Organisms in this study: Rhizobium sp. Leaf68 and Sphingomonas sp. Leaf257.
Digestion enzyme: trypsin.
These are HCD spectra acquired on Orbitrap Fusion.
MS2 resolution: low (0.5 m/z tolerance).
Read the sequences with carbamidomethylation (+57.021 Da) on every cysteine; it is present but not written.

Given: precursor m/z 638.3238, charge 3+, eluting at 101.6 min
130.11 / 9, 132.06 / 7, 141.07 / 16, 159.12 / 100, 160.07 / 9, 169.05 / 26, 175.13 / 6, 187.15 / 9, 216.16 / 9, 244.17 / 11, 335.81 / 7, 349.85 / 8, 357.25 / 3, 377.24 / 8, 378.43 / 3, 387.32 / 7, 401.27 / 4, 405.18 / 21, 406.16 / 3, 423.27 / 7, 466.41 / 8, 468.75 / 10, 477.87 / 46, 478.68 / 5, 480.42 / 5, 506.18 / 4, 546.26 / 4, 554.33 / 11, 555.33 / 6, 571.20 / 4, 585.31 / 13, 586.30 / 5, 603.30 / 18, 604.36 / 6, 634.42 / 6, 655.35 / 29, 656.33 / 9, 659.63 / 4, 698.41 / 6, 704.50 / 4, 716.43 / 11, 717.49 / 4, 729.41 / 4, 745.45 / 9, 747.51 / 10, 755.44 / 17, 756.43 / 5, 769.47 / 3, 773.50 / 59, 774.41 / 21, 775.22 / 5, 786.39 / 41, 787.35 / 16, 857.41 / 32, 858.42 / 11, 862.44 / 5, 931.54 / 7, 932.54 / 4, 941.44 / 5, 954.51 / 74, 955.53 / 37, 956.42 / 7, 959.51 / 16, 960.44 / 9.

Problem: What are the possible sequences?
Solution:
- HGPIPTIGWPAMTMTFR, probability 99%

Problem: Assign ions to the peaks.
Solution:
159.12 → imm. W
175.13 → y1
377.24 → a4
405.18 → b4
406.16 → b4 isotope
423.27 → y3
468.75 → y8-H2O^2+
477.87 → y8^2+
480.42 → b9^2+
554.33 → y4
585.31 → b6-H2O
586.30 → b6-H2O isotope
603.30 → b6
604.36 → b6 isotope
655.35 → y5
656.33 → y5 isotope
698.41 → b7-H2O
716.43 → b7
717.49 → b7 isotope
773.50 → b8
774.41 → b8 isotope
786.39 → y6
787.35 → y6 isotope
857.41 → y7
858.42 → y7 isotope
954.51 → y8
955.53 → y8 isotope
959.51 → b9
960.44 → b9 isotope

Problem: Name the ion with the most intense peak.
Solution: For m/z 159.12, the assignment is imm. W: the immonium ion of tryptophan.

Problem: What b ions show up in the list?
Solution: b4, b6, b7, b8 and b9.

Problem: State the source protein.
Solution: Copper-binding protein (HKX05_16235, A0A7Y7USH3, Sphingomonas sanguinis), residues 57 to 73.